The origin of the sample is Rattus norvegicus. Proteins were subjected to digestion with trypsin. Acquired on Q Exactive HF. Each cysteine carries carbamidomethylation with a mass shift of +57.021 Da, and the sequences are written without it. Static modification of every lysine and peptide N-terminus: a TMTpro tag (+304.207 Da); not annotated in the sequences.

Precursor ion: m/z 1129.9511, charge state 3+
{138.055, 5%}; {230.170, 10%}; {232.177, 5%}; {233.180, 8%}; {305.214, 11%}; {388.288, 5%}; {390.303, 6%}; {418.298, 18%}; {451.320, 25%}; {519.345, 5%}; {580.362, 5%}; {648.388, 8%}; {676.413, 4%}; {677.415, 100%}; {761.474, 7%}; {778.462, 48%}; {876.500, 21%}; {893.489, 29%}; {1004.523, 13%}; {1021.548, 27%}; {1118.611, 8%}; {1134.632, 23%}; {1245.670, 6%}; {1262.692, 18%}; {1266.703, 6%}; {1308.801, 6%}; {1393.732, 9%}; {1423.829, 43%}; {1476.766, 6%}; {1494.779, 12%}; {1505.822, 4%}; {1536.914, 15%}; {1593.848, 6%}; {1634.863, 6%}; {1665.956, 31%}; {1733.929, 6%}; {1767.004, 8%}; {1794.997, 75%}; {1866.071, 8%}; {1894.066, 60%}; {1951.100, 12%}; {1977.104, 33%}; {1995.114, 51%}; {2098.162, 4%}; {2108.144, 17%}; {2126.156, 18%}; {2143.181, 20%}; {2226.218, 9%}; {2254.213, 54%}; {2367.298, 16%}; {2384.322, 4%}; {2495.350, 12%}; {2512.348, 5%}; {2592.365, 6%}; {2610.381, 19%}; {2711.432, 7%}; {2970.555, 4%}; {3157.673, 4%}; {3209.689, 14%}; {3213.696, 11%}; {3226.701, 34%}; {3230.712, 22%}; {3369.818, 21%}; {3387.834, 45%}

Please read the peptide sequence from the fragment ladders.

Given a precursor m/z of 1129.9511 and a charge of 3+, the neutral mass equals 3386.831 Da.

y series, read from the C-terminus, starting from water plus a proton (19.018):
y1 451.320: +432.302 = K(+304.21)
y2 580.362: +129.042 = E
y3 677.415: +97.053 = P
y4 778.462: +101.047 = T
y5 893.489: +115.027 = D
y6 1021.548: +128.059 = Q
y7 1134.632: +113.084 = L/I
y8 1262.692: +128.060 = Q
y9 1393.732: +131.040 = M
y10 1494.779: +101.047 = T
y11 1593.848: +99.069 = V
y 2512.348: +918.500 = an unresolved gap
y 2970.555: +458.207 = an unresolved gap
Between the last y ion and the whole peptide (MH+): 417.28 = L/I with the terminal +304.21

b ladder (N-terminus first), start = proton (1.007):
b1 418.298: +417.291 = L/I with the terminal +304.21
b2 519.345: +101.047 = T
b3 648.388: +129.043 = E
b4 761.474: +113.086 = L/I
b5 876.500: +115.026 = D
b6 1308.801: +432.301 = K(+304.21)
b7 1423.829: +115.028 = D
b8 1536.914: +113.085 = L/I
b9 1665.956: +129.042 = E
b10 1794.997: +129.041 = E
b11 1894.066: +99.069 = V
b12 1995.114: +101.048 = T
b13 2126.156: +131.042 = M
b14 2254.213: +128.057 = Q
b15 2367.298: +113.085 = L/I
b16 2495.350: +128.052 = Q
b17 2610.381: +115.031 = D
b18 2711.432: +101.051 = T
The gap from the last b ion to the whole peptide (MH+, less water) is 658.40, which corresponds to an unresolved gap

ITELDKDLEEVTMQLQDTPEK matches; calculated mass 3386.831 Da. The mass differences alone cannot distinguish L from I.

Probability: 99%
Marked peaks:
m/z 677.415: y3
m/z 1794.997: b10
m/z 1894.066: b11
m/z 2254.213: b14
m/z 1995.114: b12
m/z 778.462: y4
m/z 3387.834: precursor
m/z 1423.829: b7
m/z 1977.104: b12-H2O
m/z 1665.956: b9
m/z 893.489: y5
m/z 1021.548: y6
m/z 451.320: y1
m/z 1134.632: y7
m/z 876.500: b5
m/z 2610.381: b17
m/z 2126.156: b13
m/z 1262.692: y8
m/z 418.298: b1
m/z 2108.144: b13-H2O
m/z 2367.298: b15
m/z 1536.914: b8
m/z 1004.523: y6-NH3
m/z 1494.779: y10
m/z 2495.350: b16
m/z 305.214: cleaved tag
m/z 2226.218: a14
m/z 1393.732: y9
m/z 1767.004: a10
m/z 648.388: b3
m/z 1866.071: a11
m/z 1118.611: b14-H2O^2+
m/z 2711.432: b18
m/z 761.474: b4
m/z 1308.801: b6
m/z 1245.670: y8-NH3
m/z 1476.766: y10-H2O
m/z 2592.365: b17-H2O
m/z 1593.848: y11
m/z 390.303: a1
m/z 2512.348: y16
m/z 580.362: y2
m/z 519.345: b2
m/z 2970.555: y20
m/z 2098.162: a13